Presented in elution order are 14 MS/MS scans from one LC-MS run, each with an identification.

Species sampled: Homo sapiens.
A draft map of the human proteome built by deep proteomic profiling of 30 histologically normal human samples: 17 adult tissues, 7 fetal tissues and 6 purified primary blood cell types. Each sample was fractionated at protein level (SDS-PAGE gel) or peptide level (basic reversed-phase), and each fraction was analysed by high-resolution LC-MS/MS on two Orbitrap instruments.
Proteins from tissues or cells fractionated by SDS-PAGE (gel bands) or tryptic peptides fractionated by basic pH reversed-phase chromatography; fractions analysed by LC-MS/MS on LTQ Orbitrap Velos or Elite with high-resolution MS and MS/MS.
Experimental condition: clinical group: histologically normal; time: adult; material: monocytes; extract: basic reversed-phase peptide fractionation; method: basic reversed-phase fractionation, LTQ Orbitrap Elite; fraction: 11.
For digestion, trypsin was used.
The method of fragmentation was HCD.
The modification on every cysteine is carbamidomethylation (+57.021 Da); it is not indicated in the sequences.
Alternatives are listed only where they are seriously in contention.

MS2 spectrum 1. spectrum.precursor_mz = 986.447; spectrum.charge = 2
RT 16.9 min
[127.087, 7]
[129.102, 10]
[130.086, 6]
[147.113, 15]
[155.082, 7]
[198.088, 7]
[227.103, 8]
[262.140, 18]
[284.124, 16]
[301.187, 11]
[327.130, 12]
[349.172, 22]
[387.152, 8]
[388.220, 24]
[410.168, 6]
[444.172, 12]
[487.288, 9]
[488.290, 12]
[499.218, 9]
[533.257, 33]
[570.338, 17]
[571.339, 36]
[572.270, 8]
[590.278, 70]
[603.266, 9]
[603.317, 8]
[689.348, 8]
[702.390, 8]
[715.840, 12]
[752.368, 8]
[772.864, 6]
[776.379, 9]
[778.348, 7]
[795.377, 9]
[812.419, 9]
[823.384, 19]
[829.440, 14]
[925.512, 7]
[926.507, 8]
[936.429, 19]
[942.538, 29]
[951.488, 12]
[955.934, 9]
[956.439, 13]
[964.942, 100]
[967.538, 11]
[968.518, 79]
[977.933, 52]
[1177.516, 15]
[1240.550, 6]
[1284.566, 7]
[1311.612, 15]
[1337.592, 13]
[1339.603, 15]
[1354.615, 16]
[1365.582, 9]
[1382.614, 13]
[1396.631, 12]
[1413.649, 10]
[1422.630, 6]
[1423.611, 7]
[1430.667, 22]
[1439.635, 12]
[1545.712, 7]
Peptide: [+43.0058]-GPETNPRPGSCSVGPSSDK, firm, 99%
Modifications: carbamylation on the N-terminus | Calculated mass: 1970.8752 Da | Backbone bonds with an ion: 13 of 18 | Protein match: Semaphorin-4A (SEMA4A, Q9H3S1)
Peak labels:
127.09: internal PG-CO
129.10: y1-H2O+
130.09: y1-NH3+
147.11: y1+
155.08: internal PG
198.09: b2+
227.10: internal PE
262.14: y2+
327.13: b3+
349.17: y3+
387.15: internal PSSD
410.17: b4-H2O+
533.26: y5+
572.27: y6-H2O+
590.28: y6+
689.35: y7+
715.84: y14++
772.86: y15++
776.38: y8+
778.35: b7-NH3+
795.38: b7+
823.38: y16++
936.43: y18++
977.93: precursor-NH3++
1177.52: y12+
1354.62: a13+
1365.58: b13-NH3+
1382.61: b13+
1413.65: y14-NH3+
1430.67: y14+
1439.64: b14+

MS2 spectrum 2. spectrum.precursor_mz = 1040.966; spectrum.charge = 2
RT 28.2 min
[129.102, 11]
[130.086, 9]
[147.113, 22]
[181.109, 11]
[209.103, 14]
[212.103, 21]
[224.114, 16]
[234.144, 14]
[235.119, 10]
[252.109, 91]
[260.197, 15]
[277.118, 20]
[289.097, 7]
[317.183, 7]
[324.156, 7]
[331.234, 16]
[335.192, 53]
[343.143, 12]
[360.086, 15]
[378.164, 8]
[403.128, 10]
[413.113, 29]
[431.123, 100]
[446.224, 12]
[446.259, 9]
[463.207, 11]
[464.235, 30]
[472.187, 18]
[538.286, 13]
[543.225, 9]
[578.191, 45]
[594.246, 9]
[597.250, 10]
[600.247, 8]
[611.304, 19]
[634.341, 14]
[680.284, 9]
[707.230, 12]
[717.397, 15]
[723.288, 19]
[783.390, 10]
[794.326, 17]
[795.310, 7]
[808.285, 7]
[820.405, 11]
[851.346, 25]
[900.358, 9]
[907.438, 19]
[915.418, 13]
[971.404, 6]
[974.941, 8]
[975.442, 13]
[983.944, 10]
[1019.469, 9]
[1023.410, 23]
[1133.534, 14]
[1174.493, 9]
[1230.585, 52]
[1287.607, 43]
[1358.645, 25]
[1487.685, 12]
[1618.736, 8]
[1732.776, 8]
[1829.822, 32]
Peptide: [+43.0058]-AHPNMEAGPPESGESTDALK, firm, 99%
Modifications: carbamylation on the N-terminus | Calculated mass: 2079.9167 Da | Backbone bonds with an ion: 16 of 19 | Protein match: Caspase-4 (CASP4, P49662)
Peak labels:
129.10: y1-H2O+
130.09: y1-NH3+
147.11: y1+
212.10: internal PN
224.11: a2+
235.12: internal HP
252.11: b2+
260.20: y2+
324.16: internal PPE
331.23: y3+
343.14: internal PNM
446.26: y4+
463.21: b4+
472.19: internal PNME
543.23: internal PNMEA
594.25: b5+
597.25: internal PPESGE
600.25: internal PNMEAG
634.34: y6+
723.29: b6+
794.33: b7+
820.41: y8+
851.35: b8+
907.44: y9+
915.42: y18++
974.94: y19-H2O++
975.44: y19-H2O++ iso1
983.94: y19++
1133.53: y11+
1174.49: b11+
1230.59: y12+
1287.61: y13+
1358.65: y14+
1487.69: y15+
1618.74: y16+
1732.78: y17+
1829.82: y18+

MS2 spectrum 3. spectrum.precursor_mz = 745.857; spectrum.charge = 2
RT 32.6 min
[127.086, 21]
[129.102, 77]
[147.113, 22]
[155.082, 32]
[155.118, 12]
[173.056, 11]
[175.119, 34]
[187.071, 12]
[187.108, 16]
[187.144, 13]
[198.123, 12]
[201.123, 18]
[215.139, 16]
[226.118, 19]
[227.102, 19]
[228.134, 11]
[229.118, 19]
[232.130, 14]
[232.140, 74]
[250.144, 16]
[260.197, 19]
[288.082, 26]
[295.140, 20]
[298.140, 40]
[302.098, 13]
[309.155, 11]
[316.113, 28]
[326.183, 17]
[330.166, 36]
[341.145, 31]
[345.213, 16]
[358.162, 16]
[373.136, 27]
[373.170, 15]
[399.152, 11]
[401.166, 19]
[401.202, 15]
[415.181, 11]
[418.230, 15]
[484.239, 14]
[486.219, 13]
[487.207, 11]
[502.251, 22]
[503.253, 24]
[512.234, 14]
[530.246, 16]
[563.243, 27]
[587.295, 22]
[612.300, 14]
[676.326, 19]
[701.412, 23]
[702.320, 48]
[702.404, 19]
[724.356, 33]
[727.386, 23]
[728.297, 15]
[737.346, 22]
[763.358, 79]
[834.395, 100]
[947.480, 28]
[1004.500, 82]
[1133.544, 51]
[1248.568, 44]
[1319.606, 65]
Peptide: [+43.0058]-KADEGLASLSEDGR, firm, 99%
Modifications: carbamylation on the N-terminus | Calculated mass: 1489.7009 Da | Backbone bonds with an ion: 11 of 13 | Protein match: Gamma-secretase subunit APH-1A (APH1A, Q96BI3)
Peak labels:
173.06: internal DG
175.12: y1+
187.07: internal AD
201.12: internal SL
226.12: b2-NH3+
232.14: y2+
302.10: internal DEG
316.11: internal ADE
330.17: internal LSE
341.15: b3-NH3+
373.14: internal ADEG
415.18: internal DEGL
563.24: y5+
676.33: y6+
737.35: precursor-NH3++
763.36: y7+
834.40: y8+
947.48: y9+
1004.50: y10+
1133.54: y11+
1248.57: y12+
1319.61: y13+

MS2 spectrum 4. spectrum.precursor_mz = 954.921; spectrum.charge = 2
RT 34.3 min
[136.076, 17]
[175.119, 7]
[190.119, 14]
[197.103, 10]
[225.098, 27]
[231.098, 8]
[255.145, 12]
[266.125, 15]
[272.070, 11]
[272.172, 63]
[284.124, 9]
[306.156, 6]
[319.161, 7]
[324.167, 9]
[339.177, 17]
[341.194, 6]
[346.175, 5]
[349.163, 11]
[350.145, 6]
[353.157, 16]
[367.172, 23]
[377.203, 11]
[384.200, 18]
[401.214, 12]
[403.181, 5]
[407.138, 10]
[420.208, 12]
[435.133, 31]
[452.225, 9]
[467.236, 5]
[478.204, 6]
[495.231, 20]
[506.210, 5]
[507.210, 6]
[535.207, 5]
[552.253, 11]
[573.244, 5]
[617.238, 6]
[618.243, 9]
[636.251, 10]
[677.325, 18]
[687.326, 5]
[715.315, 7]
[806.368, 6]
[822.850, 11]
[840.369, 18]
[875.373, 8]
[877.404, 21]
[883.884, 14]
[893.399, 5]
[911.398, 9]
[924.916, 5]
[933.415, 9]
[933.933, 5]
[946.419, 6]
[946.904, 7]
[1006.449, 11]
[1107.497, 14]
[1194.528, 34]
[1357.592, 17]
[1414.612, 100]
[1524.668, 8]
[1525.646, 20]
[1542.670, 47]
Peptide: [+43.0058]-VSHQGYSTEAEFEEPR, firm, 99%
Modifications: carbamylation on the N-terminus | Calculated mass: 1907.8286 Da | Backbone bonds with an ion: 14 of 15 | Protein match: Alpha-2-macroglobulin receptor-associated protein (LRPAP1, P30533)
Peak labels:
136.08: immonium Y
175.12: y1+
197.10: internal SH-CO
225.10: internal SH
231.10: internal TE
255.15: y2-NH3+
266.13: internal HQ
272.17: y2+
339.18: a3+
349.16: b3-H2O+
353.16: internal SHQ
367.17: b3+
401.21: y3+
467.24: a4+
478.20: b4-NH3+
495.23: b4+
535.21: internal EFEE
552.25: b5+
677.33: y5+
715.32: b6+
806.37: y6+
840.37: y14++
875.37: y15-NH3++
877.40: y7+
883.88: y15++
1006.45: y8+
1107.50: y9+
1194.53: y10+
1357.59: y11+
1414.61: y12+
1524.67: y13-H2O+
1525.65: y13-NH3+
1542.67: y13+

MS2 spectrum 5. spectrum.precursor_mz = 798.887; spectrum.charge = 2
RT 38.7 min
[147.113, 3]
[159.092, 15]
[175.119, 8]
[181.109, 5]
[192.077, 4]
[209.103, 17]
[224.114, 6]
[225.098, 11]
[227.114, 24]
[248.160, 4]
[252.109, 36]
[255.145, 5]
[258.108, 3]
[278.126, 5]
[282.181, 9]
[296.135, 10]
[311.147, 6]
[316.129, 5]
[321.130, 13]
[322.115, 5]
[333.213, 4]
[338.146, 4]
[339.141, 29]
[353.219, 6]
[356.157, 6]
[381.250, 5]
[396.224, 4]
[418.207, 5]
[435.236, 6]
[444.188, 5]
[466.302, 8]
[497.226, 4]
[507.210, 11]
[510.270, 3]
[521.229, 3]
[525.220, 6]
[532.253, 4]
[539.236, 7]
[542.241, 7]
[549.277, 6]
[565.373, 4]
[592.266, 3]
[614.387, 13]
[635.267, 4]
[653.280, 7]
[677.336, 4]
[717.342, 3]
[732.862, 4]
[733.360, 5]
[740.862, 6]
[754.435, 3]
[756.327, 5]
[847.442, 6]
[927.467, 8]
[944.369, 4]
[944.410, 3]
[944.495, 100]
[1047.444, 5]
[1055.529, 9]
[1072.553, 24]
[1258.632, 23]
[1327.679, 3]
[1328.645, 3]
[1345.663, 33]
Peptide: [+43.0058]-AHSWQPGIQNPYR, firm, 99%
Modifications: carbamylation on the N-terminus | Calculated mass: 1595.7593 Da | Backbone bonds with an ion: 9 of 12 | Protein match: EH domain-binding protein 1-like protein 1 (EHBP1L1, Q8N3D4)
Peak labels:
159.09: immonium W
175.12: y1+
224.11: a2+
225.10: internal HS
252.11: b2+
311.15: a3+
321.13: b3-H2O+
339.14: b3+
396.22: internal QPGI
418.21: y3-NH3+
435.24: y3+
497.23: a4+
507.21: b4-H2O+
510.27: internal PGIQN
525.22: b4+
532.25: y4-NH3+
539.24: internal HSWQ
549.28: y4+
635.27: b5-H2O+
653.28: b5+
677.34: y5+
732.86: y12-H2O++
733.36: y12-H2O++ iso1
847.44: y7+
927.47: y8-NH3+
944.50: y8+
1055.53: y9-NH3+
1072.55: y9+
1258.63: y10+
1328.65: y11-NH3+
1345.66: y11+

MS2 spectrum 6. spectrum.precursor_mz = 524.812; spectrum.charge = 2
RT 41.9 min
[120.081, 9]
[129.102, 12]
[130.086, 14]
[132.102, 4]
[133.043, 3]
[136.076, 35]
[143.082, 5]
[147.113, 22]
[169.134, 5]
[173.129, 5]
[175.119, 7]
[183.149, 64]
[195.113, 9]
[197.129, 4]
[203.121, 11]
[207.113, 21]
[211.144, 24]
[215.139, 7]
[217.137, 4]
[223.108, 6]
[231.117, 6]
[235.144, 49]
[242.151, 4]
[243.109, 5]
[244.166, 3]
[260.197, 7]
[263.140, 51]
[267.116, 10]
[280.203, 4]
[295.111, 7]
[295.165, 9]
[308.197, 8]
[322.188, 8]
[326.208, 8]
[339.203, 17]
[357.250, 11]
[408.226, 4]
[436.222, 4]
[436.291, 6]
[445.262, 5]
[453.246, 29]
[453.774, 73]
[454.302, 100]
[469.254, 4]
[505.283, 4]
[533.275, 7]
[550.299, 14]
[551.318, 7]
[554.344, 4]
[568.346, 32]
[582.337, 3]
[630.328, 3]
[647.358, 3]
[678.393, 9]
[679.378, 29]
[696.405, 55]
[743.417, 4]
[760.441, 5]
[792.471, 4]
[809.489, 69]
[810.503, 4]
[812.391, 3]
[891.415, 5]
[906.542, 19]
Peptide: [+43.0058]-VPLQNPPIK, firm, 99%
Modifications: carbamylation on the N-terminus | Calculated mass: 1047.6077 Da | Backbone bonds with an ion: 8 of 8 | Protein match: Dedicator of cytokinesis protein 8 (DOCK8, Q8NF50)
Peak labels:
129.10: y1-H2O+
130.09: y1-NH3+
143.08: b1+
147.11: y1+
183.15: internal PL-CO
195.11: internal PP
211.14: internal PL
242.15: internal LQ
243.11: internal QN
260.20: y2+
308.20: internal PPI
339.20: internal PLQ
357.25: y3+
436.29: y4-H2O+
445.26: y8-NH3++
453.25: internal PLQN
453.77: y8++
454.30: y4+
550.30: internal PLQNP
551.32: y5-NH3+
568.35: y5+
679.38: y6-NH3+
696.41: y6+
809.49: y7+
906.54: y8+

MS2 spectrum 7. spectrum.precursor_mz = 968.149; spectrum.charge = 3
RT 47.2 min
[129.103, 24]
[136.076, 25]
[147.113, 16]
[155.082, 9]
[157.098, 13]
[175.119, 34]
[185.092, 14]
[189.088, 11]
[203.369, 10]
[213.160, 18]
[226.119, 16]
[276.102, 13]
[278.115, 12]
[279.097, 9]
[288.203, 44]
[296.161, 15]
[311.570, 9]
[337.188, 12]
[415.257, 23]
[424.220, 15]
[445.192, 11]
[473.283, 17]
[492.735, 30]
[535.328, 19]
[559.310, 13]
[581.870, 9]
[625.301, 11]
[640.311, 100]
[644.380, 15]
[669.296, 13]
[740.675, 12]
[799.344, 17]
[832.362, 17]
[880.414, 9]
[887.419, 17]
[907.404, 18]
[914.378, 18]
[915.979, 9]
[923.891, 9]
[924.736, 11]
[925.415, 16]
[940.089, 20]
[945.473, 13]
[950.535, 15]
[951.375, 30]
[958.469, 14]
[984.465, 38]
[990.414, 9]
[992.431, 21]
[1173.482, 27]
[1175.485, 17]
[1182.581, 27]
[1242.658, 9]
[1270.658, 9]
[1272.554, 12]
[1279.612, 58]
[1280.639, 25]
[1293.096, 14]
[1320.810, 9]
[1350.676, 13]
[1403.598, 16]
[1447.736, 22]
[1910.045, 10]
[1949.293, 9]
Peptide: LLTPNPGYGTQAGPSPAPPTPPEEEDLR selected as M+1, good, 90%
Modifications: none | Calculated mass: 2900.4192 Da | Backbone bonds with an ion: 9 of 27 | Protein match: Mucolipin-1 (MCOLN1, Q9GZU1)
Peak labels:
136.08: immonium Y
175.12: y1+
226.12: internal AGP
278.12: internal GYG
288.20: y2+
296.16: internal PPT
492.74: y8++
640.31: y11++
880.41: y17++
887.42: y7+
984.47: y8+
1182.58: y10+
1270.66: b13+
1279.61: y11+
1350.68: y12+

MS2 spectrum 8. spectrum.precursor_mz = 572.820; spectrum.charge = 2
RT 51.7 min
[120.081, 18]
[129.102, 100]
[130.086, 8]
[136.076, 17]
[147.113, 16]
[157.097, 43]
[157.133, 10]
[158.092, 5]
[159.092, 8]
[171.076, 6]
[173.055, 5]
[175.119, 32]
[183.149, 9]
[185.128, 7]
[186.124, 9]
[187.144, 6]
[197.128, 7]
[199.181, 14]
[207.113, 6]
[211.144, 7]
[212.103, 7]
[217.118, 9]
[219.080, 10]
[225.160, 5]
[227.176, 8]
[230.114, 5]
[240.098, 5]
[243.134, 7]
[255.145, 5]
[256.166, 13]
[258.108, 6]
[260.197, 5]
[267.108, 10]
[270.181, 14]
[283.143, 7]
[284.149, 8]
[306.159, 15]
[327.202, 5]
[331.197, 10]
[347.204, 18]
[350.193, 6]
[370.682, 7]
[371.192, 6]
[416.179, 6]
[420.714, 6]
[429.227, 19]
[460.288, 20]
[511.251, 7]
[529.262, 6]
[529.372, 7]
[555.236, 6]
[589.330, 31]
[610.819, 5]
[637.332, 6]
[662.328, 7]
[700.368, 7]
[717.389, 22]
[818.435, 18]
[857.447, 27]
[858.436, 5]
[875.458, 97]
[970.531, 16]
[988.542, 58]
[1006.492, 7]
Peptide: [+43.0058]-ILGTQEITAR, firm, 99%
Modifications: carbamylation on the N-terminus | Calculated mass: 1143.6248 Da | Backbone bonds with an ion: 8 of 9 | Protein match: EH domain-binding protein 1-like protein 1 (EHBP1L1, Q8N3D4)
Peak labels:
129.10: a1+
157.10: b1+
158.09: y1-NH3+
175.12: y1+
212.10: internal TQ-H2O
230.11: internal TQ
240.10: internal QE-H2O
243.13: internal EI
258.11: internal QE
270.18: b2+
327.20: b3+
347.20: y3+
350.19: y6-H2O++
371.19: internal QEI
416.18: internal GTQE
429.23: y8-H2O++
460.29: y4+
589.33: y5+
700.37: y6-NH3+
717.39: y6+
818.44: y7+
857.45: y8-H2O+
858.44: y8-NH3+
875.46: y8+
988.54: y9+

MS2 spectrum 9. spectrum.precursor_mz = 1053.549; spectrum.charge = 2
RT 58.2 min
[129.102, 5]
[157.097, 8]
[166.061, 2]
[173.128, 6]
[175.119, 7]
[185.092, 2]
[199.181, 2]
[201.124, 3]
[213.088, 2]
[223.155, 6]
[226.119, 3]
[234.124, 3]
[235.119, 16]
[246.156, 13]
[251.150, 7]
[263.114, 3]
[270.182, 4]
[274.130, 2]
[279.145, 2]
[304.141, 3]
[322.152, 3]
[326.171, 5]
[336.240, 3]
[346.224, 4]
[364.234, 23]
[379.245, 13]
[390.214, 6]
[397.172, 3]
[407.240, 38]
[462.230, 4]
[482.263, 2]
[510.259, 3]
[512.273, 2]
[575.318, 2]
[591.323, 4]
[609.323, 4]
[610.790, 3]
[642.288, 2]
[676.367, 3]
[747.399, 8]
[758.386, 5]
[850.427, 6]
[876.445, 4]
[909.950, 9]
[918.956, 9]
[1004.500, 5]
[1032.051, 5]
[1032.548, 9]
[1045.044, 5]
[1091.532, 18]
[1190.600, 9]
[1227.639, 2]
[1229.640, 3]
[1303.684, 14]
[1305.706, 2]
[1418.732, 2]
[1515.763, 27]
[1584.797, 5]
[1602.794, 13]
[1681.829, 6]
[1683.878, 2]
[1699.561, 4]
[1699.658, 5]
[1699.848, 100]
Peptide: [+43.0058]-LLHPSPDLVSQEATLSEAR, firm, 99%
Modifications: carbamylation on the N-terminus | Calculated mass: 2105.0753 Da | Backbone bonds with an ion: 16 of 18 | Protein match: C-Maf-inducing protein (CMIP, Q8IY22)
Peak labels:
129.10: a1+
157.10: b1+
173.13: internal LS-CO
175.12: y1+
185.09: internal PS
201.12: internal LS
213.09: internal PD
223.16: internal LH-CO
235.12: internal HP
246.16: y2+
251.15: internal LH
270.18: b2+
304.14: internal HPS-H2O
322.15: internal HPS
326.17: internal PDL
379.25: a3+
397.17: internal PSPD
407.24: b3+
462.23: y4+
510.26: internal PSPDL
512.27: internal PDLVS
575.32: y5+
591.32: b5+
609.32: internal PSPDLV
676.37: y6+
747.40: y7+
758.39: y14++
850.43: y16++
876.45: y8+
909.95: y17-H2O++
918.96: y17++
1004.50: y9+
1091.53: y10+
1190.60: y11+
1303.68: y12+
1515.76: y14+
1584.80: y15-H2O+
1602.79: y15+
1681.83: y16-H2O+
1699.85: y16+

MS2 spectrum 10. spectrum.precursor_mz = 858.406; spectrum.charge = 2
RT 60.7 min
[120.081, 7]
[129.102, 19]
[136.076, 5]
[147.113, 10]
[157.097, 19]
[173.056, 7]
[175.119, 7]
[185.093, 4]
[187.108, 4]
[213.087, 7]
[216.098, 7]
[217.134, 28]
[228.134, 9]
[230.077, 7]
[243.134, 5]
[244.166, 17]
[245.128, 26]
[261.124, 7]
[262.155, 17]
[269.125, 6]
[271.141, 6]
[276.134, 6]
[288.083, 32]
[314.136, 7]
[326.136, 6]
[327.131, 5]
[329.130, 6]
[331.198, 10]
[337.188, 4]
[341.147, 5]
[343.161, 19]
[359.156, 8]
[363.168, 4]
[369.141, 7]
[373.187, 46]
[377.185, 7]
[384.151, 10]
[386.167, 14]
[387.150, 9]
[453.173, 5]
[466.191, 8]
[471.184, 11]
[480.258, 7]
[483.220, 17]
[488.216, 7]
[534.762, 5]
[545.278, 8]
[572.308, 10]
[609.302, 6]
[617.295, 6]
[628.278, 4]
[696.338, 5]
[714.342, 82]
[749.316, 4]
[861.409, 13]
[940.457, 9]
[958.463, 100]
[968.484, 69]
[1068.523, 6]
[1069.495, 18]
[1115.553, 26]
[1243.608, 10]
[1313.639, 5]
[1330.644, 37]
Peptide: [+43.0058]-LNDPFQPFPGNDSPK, firm, 99%
Modifications: carbamylation on the N-terminus | Calculated mass: 1714.7951 Da | Backbone bonds with an ion: 11 of 14 | Protein match: Epidermal growth factor receptor substrate 15 (EPS15, P42566)
Peak labels:
120.08: immonium F
129.10: a1+
147.11: y1+
157.10: b1+
185.09: internal SP
213.09: internal DP
217.13: internal PF-CO
230.08: internal ND
244.17: y2+
245.13: internal PF
269.13: internal PGN
271.14: b2+
276.13: internal FQ
327.13: internal NDP
331.20: y3+
369.14: b3-NH3+
373.19: internal PFQ
384.15: internal PGND
386.17: b3+
466.19: b4-NH3+
471.18: internal PGNDS
483.22: b4+
488.22: internal DPFQ
534.76: y10-H2O++
617.30: y6+
628.28: internal PFPGND
696.34: y7-H2O+
714.34: y7+
861.41: y8+
940.46: y9-H2O+
958.46: y9+
1069.50: y10-NH3+
1330.64: y12+

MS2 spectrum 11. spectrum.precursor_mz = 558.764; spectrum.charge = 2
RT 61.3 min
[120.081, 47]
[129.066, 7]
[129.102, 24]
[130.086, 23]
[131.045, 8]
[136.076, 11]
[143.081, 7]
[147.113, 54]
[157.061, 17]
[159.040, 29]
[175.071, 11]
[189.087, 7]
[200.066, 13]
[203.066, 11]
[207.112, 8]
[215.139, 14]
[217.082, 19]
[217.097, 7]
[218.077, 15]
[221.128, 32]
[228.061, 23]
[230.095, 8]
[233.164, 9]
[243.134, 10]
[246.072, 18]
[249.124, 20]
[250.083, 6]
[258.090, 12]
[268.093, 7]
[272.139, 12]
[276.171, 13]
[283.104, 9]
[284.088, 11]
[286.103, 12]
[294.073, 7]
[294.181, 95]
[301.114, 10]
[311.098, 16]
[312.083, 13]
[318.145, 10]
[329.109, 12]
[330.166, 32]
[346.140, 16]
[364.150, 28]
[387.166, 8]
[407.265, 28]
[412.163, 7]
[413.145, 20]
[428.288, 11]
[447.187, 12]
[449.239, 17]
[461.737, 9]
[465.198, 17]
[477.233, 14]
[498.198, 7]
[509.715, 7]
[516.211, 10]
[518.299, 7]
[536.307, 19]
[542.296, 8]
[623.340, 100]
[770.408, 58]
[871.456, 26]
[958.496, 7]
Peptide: [+43.0058]-N[+0.9840]STFSEIFK, firm, 99%
Modifications: carbamylation on the N-terminus and deamidation on N1 | Calculated mass: 1115.5135 Da | Backbone bonds with an ion: 8 of 8 | Protein match: Transketolase (TKT, P29401)
Peak labels:
120.08: immonium F
129.10: y1-H2O+
130.09: y1-NH3+
131.05: a1+
147.11: y1+
159.04: b1+
189.09: internal ST
215.14: internal EI-CO
217.08: internal SE
218.08: a2+
221.13: internal TF-CO
228.06: b2-H2O+
243.13: internal EI
246.07: b2+
249.12: internal TF
276.17: y2-H2O+
294.18: y2+
329.11: b3-H2O+
330.17: internal SEI
346.14: internal FSE-H2O
364.15: internal FSE
407.27: y3+
465.20: internal TFSE
477.23: internal FSEI
518.30: y4-H2O+
536.31: y4+
623.34: y5+
770.41: y6+
871.46: y7+
958.50: y8+

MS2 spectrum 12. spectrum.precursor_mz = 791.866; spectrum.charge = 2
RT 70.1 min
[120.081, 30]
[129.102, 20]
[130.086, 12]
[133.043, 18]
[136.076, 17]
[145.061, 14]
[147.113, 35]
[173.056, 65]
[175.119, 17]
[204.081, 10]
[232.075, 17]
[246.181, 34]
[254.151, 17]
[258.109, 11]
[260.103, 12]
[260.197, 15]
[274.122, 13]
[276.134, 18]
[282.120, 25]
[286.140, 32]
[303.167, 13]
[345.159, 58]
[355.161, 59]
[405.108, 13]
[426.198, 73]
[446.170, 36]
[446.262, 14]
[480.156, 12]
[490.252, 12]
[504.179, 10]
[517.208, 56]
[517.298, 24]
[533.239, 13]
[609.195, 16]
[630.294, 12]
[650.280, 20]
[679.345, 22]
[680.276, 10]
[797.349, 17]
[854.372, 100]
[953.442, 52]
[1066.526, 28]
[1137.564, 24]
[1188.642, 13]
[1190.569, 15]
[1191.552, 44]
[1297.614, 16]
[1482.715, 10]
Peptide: [+43.0058]-EICALVGFCDEVK, firm, 99%
Modifications: carbamylation on the N-terminus | Calculated mass: 1581.7167 Da | Backbone bonds with an ion: 11 of 12 | Protein match: Prosaposin (PSAP, P07602)
Peak labels:
120.08: immonium F
129.10: y1-H2O+
130.09: y1-NH3+
133.04: immonium C(cam)
145.06: a1+
147.11: y1+
173.06: b1+
204.08: internal CA-CO
232.08: internal CA
246.18: y2+
274.12: internal IC
286.14: b2+
345.16: internal ICA
405.11: internal CDE
446.17: b3+
480.16: internal GFCD
490.25: y4+
504.18: internal CDEV
517.21: b4+
630.29: b5+
650.28: y5+
797.35: y6+
854.37: y7+
953.44: y8+
1066.53: y9+
1137.56: y10+

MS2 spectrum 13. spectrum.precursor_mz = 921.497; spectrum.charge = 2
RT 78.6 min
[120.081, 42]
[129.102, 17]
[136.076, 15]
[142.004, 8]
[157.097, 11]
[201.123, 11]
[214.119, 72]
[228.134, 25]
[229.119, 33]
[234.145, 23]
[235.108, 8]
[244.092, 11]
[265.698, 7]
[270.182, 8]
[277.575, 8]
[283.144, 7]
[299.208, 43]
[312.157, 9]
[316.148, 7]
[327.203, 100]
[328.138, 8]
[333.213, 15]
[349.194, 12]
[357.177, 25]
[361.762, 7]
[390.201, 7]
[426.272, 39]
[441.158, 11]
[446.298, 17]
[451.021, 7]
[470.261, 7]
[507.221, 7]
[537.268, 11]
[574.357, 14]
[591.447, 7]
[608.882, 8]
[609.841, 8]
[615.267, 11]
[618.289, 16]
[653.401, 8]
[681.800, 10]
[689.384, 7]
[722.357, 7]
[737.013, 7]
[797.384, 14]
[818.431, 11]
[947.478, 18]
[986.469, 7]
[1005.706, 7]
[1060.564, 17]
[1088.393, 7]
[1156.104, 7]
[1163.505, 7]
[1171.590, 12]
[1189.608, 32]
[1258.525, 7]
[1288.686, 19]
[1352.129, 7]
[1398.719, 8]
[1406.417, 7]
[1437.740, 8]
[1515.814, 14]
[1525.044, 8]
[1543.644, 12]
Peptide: [+43.0058]-LGLVQVELEEDGALVSK, firm, 99%
Modifications: carbamylation on the N-terminus | Calculated mass: 1840.9782 Da | Backbone bonds with an ion: 14 of 16 | Protein match: Protein adenylyltransferase SelO, mitochondrial (SELENOO, Q9BVL4)
Peak labels:
129.10: a1+
157.10: b1+
201.12: internal VE-CO
214.12: b2+
228.13: internal VQ
229.12: internal VE
234.15: y2+
244.09: internal DGA
270.18: internal GLV
299.21: a3+
327.20: b3+
333.21: y3+
357.18: internal QVE
426.27: b4+
446.30: y4+
470.26: internal QVEL
574.36: y6+
653.40: b6+
689.38: y7+
818.43: y8+
947.48: y9+
1060.56: y10+
1171.59: y11-H2O+
1189.61: y11+
1288.69: y12+
1398.72: y13-H2O+
1515.81: y14+

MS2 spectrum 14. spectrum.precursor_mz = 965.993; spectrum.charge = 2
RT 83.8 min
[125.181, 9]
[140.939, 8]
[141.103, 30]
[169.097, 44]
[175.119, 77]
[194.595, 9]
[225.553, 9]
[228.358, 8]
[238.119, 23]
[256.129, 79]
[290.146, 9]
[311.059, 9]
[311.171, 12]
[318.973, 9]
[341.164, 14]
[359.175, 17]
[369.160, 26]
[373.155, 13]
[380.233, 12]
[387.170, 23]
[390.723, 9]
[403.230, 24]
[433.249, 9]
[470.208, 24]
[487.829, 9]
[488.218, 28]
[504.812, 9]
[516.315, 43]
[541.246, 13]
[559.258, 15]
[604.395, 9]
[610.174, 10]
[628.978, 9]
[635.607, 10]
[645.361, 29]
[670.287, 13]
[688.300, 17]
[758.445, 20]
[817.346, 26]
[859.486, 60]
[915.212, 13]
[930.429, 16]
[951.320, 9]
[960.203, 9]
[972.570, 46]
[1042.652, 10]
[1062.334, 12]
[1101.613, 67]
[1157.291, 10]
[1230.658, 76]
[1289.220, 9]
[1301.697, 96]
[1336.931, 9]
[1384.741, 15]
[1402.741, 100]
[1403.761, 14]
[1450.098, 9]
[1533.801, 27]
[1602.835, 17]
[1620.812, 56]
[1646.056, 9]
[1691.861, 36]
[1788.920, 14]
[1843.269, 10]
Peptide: [+43.0058]-VPASMTAEELTLEILDR, firm, 99%
Modifications: carbamylation on the N-terminus | Calculated mass: 1929.9717 Da | Backbone bonds with an ion: 16 of 16 | Protein match: Arf-GAP with Rho-GAP domain, ANK repeat and PH domain-containing protein 1 (ARAP1, Q96P48)
Peak labels:
141.10: internal PA-CO
169.10: internal PA
175.12: y1+
238.12: internal PAS-H2O
256.13: internal PAS
290.15: y2+
311.17: b3+
387.17: internal PASM
403.23: y3+
488.22: internal PASMT
516.32: y4+
559.26: internal PASMTA
645.36: y5+
758.45: y6+
859.49: y7+
972.57: y8+
1101.61: y9+
1230.66: y10+
1301.70: y11+
1384.74: y12-H2O+
1402.74: y12+
1533.80: y13+
1620.81: y14+
1691.86: y15+
1788.92: y16+